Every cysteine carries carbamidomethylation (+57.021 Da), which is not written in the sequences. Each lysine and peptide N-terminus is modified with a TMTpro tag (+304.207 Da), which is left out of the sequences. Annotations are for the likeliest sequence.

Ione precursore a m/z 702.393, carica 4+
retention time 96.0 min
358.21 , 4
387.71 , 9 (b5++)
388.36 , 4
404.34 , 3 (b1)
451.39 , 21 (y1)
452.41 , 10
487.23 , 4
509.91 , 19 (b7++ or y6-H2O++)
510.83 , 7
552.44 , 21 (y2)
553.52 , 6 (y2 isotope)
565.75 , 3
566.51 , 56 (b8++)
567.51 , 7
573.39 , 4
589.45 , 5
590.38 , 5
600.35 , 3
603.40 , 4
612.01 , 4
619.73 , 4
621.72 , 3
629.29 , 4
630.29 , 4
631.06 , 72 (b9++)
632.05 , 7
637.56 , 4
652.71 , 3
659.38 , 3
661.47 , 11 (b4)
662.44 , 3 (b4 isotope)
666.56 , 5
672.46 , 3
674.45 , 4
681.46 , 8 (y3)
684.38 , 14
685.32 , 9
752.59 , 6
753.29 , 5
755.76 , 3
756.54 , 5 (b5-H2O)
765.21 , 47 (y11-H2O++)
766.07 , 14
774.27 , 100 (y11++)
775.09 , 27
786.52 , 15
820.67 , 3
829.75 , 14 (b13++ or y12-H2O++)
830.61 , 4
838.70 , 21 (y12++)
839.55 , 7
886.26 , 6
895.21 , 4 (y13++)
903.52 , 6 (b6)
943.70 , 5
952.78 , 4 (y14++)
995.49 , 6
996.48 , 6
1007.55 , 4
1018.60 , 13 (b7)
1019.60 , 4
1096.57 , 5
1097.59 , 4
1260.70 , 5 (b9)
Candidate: VSVAIEDLEPENGILELETK
Confidence: confident, 99%
Lower-ranked matches: nothing close
Species: Homo sapiens

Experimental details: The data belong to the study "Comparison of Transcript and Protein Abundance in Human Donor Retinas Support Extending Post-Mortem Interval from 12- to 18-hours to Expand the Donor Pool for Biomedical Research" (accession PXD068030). Species of origin: Homo sapiens. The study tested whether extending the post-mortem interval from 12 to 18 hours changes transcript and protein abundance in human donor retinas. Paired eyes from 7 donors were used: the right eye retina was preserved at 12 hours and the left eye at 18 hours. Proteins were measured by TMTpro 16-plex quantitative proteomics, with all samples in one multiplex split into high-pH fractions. Sample conditions: material: retina (macular punch inferior to fovea); mixed in multiplex: post-mortem interval 12 h and 18 h, 7 donors; fraction: high pH fraction 22% acetonitrile. Digestion: trypsin. The measurements used Orbitrap Eclipse as the mass spectrometer and CID for fragmentation. Fragment m/z values are accurate only to about 0.5.